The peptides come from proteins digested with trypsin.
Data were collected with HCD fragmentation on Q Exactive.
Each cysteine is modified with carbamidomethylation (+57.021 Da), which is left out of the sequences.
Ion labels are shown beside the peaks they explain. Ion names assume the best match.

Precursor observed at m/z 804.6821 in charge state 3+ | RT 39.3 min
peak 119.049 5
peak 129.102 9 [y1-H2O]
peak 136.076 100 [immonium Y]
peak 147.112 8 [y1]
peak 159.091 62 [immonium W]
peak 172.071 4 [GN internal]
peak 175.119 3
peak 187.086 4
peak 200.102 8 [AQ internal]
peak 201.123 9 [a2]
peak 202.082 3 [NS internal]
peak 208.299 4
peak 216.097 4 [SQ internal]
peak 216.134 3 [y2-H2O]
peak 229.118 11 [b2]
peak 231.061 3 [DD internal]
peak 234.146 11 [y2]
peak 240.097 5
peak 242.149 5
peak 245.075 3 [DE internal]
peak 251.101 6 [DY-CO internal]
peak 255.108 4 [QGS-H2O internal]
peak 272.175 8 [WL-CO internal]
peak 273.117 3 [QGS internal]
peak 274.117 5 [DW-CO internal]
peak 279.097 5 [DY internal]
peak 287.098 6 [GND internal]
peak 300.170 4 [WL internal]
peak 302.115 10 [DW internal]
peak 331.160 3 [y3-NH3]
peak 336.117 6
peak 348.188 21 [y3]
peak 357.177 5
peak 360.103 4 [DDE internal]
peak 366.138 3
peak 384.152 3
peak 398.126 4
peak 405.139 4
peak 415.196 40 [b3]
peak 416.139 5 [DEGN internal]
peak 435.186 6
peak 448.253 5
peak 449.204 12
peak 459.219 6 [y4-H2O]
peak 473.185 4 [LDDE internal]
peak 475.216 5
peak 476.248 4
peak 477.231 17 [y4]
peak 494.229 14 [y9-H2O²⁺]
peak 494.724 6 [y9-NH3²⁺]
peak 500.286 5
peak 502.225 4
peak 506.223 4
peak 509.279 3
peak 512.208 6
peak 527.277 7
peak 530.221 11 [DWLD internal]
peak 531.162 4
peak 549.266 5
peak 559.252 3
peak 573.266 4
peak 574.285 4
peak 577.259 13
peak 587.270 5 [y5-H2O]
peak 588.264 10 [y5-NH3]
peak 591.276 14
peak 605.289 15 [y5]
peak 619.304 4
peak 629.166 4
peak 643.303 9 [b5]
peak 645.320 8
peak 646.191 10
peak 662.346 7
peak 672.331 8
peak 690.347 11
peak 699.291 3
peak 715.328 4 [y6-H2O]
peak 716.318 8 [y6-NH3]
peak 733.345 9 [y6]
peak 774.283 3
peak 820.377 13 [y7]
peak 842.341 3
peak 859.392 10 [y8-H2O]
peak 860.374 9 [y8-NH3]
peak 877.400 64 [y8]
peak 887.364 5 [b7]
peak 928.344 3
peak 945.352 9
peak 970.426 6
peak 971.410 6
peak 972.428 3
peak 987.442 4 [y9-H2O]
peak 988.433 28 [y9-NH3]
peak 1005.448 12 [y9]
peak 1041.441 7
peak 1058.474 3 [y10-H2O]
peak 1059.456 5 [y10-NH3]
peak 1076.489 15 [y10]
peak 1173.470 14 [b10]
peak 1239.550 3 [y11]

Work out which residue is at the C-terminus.
K, lysine.

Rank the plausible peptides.
IDWLDDEGNDYAQGSQQENSK
Certainty: 99%